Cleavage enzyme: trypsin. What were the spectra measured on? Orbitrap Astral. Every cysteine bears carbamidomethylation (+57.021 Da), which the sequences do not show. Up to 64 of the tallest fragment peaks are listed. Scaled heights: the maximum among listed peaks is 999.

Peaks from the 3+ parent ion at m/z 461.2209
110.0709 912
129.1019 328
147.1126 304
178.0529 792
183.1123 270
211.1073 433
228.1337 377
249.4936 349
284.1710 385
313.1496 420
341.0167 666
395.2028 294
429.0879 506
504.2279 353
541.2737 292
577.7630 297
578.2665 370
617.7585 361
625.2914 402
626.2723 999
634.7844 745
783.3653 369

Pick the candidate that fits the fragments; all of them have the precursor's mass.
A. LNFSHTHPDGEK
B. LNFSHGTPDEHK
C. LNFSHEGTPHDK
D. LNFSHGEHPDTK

Choice B (LNFSHGTPDEHK). Matching the b and y ions to the spectrum gives 6 for A, 9 for B, 6 for C and 6 for D.

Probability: 99%
Peak assignments:
110.0709 H immonium
129.1019 y1-H2O
147.1126 y1
211.1073 b2-NH3
228.1337 b2
284.1710 y2
313.1496 y5(2+)
395.2028 y3-H2O
504.2279 y9(2+)
577.7630 y10(2+)
578.2665 y10(2+) isotope
625.2914 y5
626.2723 y11-NH3(2+)
634.7844 y11(2+)
783.3653 y7